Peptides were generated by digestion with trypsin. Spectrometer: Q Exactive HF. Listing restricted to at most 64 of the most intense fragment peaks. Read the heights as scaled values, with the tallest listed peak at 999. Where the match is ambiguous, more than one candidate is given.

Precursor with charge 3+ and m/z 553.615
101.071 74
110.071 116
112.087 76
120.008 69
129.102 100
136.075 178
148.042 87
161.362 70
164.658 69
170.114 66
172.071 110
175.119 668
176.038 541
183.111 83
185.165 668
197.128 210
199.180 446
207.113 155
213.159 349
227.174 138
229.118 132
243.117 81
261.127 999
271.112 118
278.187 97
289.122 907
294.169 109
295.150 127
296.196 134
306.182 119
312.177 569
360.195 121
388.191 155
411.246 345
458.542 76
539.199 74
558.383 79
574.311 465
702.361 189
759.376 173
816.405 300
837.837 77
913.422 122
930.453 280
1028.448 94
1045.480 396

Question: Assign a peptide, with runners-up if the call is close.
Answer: [+27.9949]-M[+15.9949]IVILDNGGQYVHR
Chance of being right: 90%

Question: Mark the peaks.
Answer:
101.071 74 imm Q
110.071 116 imm H
112.087 76 imm R-NH3
120.008 69 none
129.102 100 none
136.075 178 imm Y
148.042 87 a1
161.362 70 none
164.658 69 none
170.114 66 none
172.071 110 internal NG
175.119 668 y1
176.038 541 b1
183.111 83 none
185.165 668 internal IV-CO
197.128 210 none
199.180 446 internal IL-CO
207.113 155 none
213.159 349 internal IV
227.174 138 internal IL
229.118 132 internal LD
243.117 81 none
261.127 999 a2
271.112 118 b2-H2O
278.187 97 none
289.122 907 b2
294.169 109 y2-H2O
295.150 127 y2-NH3
296.196 134 none
306.182 119 none
312.177 569 y2
360.195 121 a3
388.191 155 b3
411.246 345 y3
458.542 76 none
539.199 74 none
558.383 79 none
574.311 465 y4
702.361 189 y5
759.376 173 none
816.405 300 y7
837.837 77 none
913.422 122 y8-NH3
930.453 280 y8
1028.448 94 y9-NH3
1045.480 396 y9

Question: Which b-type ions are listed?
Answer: b1, b2 and b3.

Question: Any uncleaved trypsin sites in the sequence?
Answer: Count: 0.

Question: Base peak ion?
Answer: The peak at m/z 261.127 is assigned to a2, which represents the first 2 residues (MI), charge 1+, minus CO.